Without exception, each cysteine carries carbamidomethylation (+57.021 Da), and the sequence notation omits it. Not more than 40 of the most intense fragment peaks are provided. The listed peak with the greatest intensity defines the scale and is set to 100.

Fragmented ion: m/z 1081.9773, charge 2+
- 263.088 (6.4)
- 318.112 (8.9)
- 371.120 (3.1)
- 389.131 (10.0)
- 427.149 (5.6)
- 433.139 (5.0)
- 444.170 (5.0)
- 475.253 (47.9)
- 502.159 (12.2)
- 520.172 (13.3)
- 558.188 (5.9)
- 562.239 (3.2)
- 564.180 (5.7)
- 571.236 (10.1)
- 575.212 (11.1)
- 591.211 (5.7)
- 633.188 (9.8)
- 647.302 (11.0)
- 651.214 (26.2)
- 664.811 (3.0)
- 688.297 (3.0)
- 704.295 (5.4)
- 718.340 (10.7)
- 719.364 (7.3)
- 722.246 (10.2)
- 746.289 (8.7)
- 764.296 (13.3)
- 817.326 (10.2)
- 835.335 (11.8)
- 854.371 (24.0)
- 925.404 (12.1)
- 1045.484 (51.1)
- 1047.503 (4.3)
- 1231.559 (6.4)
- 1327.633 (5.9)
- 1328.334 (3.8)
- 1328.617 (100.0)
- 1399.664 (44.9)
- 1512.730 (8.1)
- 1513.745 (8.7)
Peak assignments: 475.253 -> y5; 647.302 -> y7 +GD; 718.340 -> y8 +A; 1045.484 -> y11 +PTQ[+0.9840]; 1231.559 -> y12 +W; 1328.617 -> y13 +P; 664.811 -> y13^2; 1399.664 -> y14 +A; 1512.730 -> y15 +I; 389.131 -> b4; 520.172 -> b5 +M; 651.214 -> b6 +M; 764.296 -> b7 +I; 835.335 -> b8 +A; 371.120 -> b4-H2O; 502.159 -> b5-H2O; 746.289 -> b7-H2O; 817.326 -> b8-H2O; 263.088 -> internal MM; 318.112 -> internal GEM; 433.139 -> internal DGEM; 571.236 -> internal PTQ[+0.9840]AGD; 1513.745 -> y15 iso1
Likeliest peptide: SDGEMMIAPWPTQ[+0.9840]AGDPSSGK
How sure: 99%
Not ruled out: -
Theoretical neutral mass: 2161.9296 Da; Error: +4.8 ppm; Explained intensity: 77%; Cleavages seen: 10 of 20; Observed mass: 2161.940 Da; Residues the ladder does not order: S1-E4, P11-Q13, G15-D16, P17-K21

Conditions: Sample source (organism): Homo sapiens. The protein sample was treated with trypsin for digestion. Peptide fragmentation: HCD.